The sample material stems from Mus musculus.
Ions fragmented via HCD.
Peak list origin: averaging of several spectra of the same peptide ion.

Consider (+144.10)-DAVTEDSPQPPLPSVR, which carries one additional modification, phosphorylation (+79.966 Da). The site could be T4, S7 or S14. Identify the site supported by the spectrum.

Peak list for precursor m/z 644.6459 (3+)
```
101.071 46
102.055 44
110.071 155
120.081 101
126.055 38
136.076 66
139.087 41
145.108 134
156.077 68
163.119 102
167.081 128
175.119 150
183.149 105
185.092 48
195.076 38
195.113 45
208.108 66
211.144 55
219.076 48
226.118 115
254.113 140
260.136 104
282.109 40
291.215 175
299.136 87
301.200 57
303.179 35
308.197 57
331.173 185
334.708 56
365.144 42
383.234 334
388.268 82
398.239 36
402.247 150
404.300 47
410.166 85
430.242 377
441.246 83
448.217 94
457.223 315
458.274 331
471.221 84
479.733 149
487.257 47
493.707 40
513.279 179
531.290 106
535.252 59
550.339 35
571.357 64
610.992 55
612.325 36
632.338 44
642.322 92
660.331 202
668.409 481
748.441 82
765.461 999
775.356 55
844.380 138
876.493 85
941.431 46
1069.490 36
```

The site turns out to be S7: (+144.10)-DAVTEDS(+79.97)PQPPLPSVR. There is a fit between b4+ at 531.290, b5+ at 660.331 and b6+ at 775.356 and S7, and none between b4+ at 531.290, b5+ at 660.331 and b6+ at 775.356 and T4. Modification at S7 explains y7++ at 383.234, y6+ at 668.409 and y7+ at 765.461; modification at S14 does not.

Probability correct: 99%
Annotated peaks: imm. Q at 101.07; imm. E at 102.06; cleaved tag at 145.11; internal PS-H2O at 167.08; y1+ at 175.12; internal PL-CO at 183.15; internal PS at 185.09; internal PP at 195.11; internal PL at 211.14; internal PQ at 226.12; b1+ at 260.14; a2+ at 303.18; internal PPL at 308.20; b2+ at 331.17; y6++ at 334.71; y7++ at 383.23; a3+ at 402.25; b3+ at 430.24; y4-NH3+ at 441.25; y4+ at 458.27; b4-H2O+ at 513.28; b4+ at 531.29; y5+ at 571.36; a5+ at 632.34; b5-H2O+ at 642.32; b5+ at 660.33; y6+ at 668.41; y7-NH3+ at 748.44; y7+ at 765.46; b6+ at 775.36; b7-H3PO4+ at 844.38; y8-NH3+ at 876.49; b8-H3PO4+ at 941.43; b9-H3PO4+ at 1069.49